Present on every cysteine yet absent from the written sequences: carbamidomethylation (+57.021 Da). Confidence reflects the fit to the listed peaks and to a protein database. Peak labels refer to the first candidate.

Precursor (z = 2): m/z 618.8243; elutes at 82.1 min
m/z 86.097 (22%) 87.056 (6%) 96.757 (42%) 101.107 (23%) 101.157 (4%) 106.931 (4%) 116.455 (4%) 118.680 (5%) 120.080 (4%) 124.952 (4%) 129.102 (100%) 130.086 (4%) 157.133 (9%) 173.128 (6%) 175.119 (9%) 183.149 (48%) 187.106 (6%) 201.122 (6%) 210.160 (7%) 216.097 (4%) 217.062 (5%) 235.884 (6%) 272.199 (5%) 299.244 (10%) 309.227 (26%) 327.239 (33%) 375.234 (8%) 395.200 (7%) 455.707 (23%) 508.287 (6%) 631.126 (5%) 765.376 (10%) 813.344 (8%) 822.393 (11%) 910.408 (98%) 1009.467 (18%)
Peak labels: 86.097 imm(L/I) | 101.107 a1 | 173.128 int(IS-28) | 175.119 y1 | 201.122 int(IS) | 210.160 b2-18 | 299.244 a3 | 309.227 b3-18 | 327.239 b3 | 375.234 y3 | 455.707 y7^2 | 813.344 y6 | 910.408 y7 | 1009.467 y8
Possible identities:
#1 KVVPYCDISR	almost certain, 99%
Chemical formula: C54H89N15O16S | Monoisotopic mass: 1235.6332 Da | Precursor mass error: +0.6 ppm | Intensity explained: 50% | Backbone bonds with an ion: 5 of 9 | Source protein: AB hydrolase-1 domain-containing protein (TRIADDRAFT_64238, B3S705) | Measured neutral mass: 1235.634 Da

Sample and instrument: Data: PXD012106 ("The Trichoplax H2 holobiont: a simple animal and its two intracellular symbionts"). The origin of the sample is Trichoplax sp. H2. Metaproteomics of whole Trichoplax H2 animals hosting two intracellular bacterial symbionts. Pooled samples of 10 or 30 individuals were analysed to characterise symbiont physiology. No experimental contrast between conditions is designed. Enzyme: trypsin. Run on Q Exactive, fragmented with HCD.